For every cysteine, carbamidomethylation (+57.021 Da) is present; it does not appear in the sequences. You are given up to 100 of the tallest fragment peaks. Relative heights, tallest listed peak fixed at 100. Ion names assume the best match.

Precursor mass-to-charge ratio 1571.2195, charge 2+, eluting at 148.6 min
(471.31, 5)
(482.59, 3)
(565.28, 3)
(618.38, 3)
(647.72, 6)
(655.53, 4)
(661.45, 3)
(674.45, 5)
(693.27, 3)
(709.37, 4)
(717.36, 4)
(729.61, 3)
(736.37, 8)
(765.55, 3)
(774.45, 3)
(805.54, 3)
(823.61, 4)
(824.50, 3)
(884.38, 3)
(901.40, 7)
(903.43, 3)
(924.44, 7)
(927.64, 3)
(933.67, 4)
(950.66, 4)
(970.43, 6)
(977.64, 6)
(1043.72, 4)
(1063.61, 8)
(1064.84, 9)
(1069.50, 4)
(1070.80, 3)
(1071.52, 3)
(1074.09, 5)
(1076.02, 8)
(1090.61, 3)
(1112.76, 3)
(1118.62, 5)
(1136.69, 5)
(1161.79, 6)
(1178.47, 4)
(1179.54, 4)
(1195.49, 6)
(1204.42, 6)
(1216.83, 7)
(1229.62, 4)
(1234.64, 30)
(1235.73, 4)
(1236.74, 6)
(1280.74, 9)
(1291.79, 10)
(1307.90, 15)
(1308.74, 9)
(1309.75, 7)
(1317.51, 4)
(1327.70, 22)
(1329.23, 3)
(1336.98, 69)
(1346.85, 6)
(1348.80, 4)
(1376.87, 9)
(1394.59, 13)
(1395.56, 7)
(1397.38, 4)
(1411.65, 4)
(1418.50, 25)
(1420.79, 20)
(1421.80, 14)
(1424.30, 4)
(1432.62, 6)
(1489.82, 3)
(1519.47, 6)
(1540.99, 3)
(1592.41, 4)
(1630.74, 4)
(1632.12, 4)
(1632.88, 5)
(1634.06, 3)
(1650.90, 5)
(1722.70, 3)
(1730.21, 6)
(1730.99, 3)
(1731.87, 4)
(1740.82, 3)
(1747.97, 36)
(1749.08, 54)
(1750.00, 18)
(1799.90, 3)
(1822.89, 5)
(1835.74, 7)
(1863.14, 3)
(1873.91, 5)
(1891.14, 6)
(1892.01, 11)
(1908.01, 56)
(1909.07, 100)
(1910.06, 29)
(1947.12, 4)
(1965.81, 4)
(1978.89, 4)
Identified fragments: b3 at 471.31, y5 at 565.28, b6-H2O at 736.37, y7-NH3 at 805.54, b7 at 901.40, y8 at 950.66, b8-H2O at 970.43, y9 at 1063.61, b10 at 1234.64, b10 isotope at 1235.73, y11 at 1307.90, y11 isotope at 1308.74, b11 at 1394.59, b11 isotope at 1395.56, y12 at 1420.79, y12 isotope at 1421.80, y14 at 1650.90, y15 at 1747.97, y16 at 1908.01
Candidate peptides:
1) CFYPADFSFVCPTELEDLQEQYAALK - near certain
Modified residues: only the fixed ones; Backbone bonds with an ion: 10 of 25; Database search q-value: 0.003; From protein: Alkyl hydroperoxide reductase C (ahpC, P80239); Position in protein: 37-62; Species: Bacillus subtilis; Peptide ends: one end was not made by the enzyme

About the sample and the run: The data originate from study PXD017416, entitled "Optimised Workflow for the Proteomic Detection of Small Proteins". Source organism: Bacillus subtilis subsp. subtilis str. 168. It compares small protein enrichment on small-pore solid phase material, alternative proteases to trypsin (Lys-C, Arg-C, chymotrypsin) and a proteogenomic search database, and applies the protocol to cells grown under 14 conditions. Conditions of this sample: strain: 168 trp+; material: cells; extract: trypsin digest; method: LTQ Orbitrap Elite, CID. The proteins had been digested by trypsin. Acquired with CID fragmentation. Fragment masses are of low resolution, good to about 0.5 m/z.